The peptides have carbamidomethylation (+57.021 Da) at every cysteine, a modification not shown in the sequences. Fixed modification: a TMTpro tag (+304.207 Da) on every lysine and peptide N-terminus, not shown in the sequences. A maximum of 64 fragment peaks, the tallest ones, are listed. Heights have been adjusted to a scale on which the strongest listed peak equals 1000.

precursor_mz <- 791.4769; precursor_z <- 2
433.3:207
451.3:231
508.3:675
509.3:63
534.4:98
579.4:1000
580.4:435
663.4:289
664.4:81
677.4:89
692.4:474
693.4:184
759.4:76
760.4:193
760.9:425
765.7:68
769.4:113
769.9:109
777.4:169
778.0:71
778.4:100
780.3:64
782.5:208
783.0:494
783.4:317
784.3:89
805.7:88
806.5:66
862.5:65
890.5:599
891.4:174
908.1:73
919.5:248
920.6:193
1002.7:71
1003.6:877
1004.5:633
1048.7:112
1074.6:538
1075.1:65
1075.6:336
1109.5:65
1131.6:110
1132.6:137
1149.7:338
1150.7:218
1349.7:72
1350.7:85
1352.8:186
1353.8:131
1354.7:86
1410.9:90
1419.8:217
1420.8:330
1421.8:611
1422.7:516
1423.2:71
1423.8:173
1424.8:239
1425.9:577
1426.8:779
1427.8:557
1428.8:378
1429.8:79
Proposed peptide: QTENLIAGK (prob. 99%)
PTMs: only the fixed ones | Formula: C57[13C]14H122N14[15N]4O21 | Calculated mass: 1580.9383 Da | Mass error: +0.6 ppm | Explained intensity: 54% | Bond coverage: 8 of 8 | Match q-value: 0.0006 | Specificity: one end was not made by the enzyme | Order taken from the database: none
Marked peaks: 433.3 b_1; 451.3 y_1; 508.3 y_2; 509.3 y_2 isotope; 534.4 b_2; 579.4 y_3; 580.4 y_3 isotope; 663.4 b_3; 664.4 b_3 isotope; 692.4 y_4; 693.4 y_4 isotope; 759.4 b_4-H2O; 760.4 b_4-NH3; 777.4 b_4; 782.5 precursor-H2O^2; 783.4 precursor-NH3^2; 805.7 y_5; 862.5 a_5; 890.5 b_5; 891.4 b_5 isotope; 919.5 y_6; 1003.6 b_6; 1004.5 b_6 isotope; 1048.7 y_7; 1074.6 b_7; 1131.6 b_8; 1132.6 y_8-NH3; 1149.7 y_8; 1150.7 y_8 isotope

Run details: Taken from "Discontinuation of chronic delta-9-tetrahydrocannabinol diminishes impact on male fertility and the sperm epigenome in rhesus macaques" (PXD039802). Taxon: Macaca mulatta. Conditions of this sample: run type: fraction series; material: seminal fluid; mixed conditions: pre-THC, moderate THC, heavy THC and post-discontinuation samples plus pooled reference. Proteins were proteolysed with trypsin. The instrument in this experiment was Orbitrap Fusion. Fragment masses are of low resolution, good to about 0.5 m/z.